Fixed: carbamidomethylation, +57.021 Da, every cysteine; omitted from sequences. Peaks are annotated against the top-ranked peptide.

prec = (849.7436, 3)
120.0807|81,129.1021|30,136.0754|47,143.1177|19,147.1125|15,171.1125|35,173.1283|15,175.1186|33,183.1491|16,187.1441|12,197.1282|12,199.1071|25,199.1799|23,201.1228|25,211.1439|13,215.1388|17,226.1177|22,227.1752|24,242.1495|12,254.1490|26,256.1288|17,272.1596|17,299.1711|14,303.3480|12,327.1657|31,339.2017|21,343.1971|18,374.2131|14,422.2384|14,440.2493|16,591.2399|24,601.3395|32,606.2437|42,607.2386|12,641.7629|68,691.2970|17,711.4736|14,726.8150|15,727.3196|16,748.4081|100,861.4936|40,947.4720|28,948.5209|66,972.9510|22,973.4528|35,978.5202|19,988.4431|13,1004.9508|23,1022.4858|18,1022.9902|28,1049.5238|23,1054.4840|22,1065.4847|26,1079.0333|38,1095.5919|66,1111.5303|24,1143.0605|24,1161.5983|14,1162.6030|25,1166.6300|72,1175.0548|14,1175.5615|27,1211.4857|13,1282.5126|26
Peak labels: {"y(1)": 175.1186, "y(3)": 374.2131, "y(5)": 601.3395, "y(6)": 748.4081, "y(7)": 861.4936, "y(8)": 948.5209, "y(9)": 1095.5919, "y(10)": 1166.6300, "y(18)(2+)": 1004.9508, "y(19)(2+)": 1054.4840, "y(22)(2+)": 1175.0548, "b(2)": 199.1071, "b(3)": 256.1288, "b(4)": 327.1657, "b(5)": 440.2493, "b(12)": 1211.4857, "b(13)": 1282.5126, "y(18)-CH4SO(2+)": 972.9510, "y(19)-CH4SO(2+)": 1022.4858, "y(22)-CH4SO(2+)": 1143.0605, "b(5)-H2O": 422.2384, "a(2)": 171.1125, "a(4)": 299.1711, "internal-SI-CO": 173.1283, "internal-SI": 201.1228, "internal-PGA": 226.1177, "internal-LQ": 242.1495, "internal-PGAL": 339.2017, "Imm-F": 120.0807, "y(18)-CH4SO(2+)+i": 973.4528, "y(19)-CH4SO(2+)+i": 1022.9902, "y(22)(2+)+i": 1175.5615}
Call: TPGALVSM[Oxidation]DDGEAVAFSIFNLQAR plus a sodium ion in place of a proton (+21.982 Da), site not determined
Probability: 0.90
Measured neutral mass: 2546.209 Da

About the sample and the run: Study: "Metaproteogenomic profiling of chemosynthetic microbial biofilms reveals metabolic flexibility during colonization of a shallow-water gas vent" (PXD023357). Metaproteogenomic study of filamentous chemosynthetic microbial biofilms at a shallow-water CO2/H2S gas vent, comparing a young biofilm (grown 4 days on glass slides) with an established filament community on rocks. One sample of each stage was analysed by label-free metaproteomics, with metagenomes used for protein identification. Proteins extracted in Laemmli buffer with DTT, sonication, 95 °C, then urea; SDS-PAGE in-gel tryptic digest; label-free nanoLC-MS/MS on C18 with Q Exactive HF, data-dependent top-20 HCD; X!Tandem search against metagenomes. Experimental condition: organism: microbial mat metagenome (Epsilon- and Gammaproteobacteria); material: filamentous microbial biofilm; setting: shallow-water marine gas vent, about 3 m depth; extract: total protein, Laemmli buffer and urea, in-gel trypsin digest; method: label-free nanoLC-MS/MS, C18, Q Exactive HF, data-dependent acquisition. Proteins were subjected to digestion with trypsin.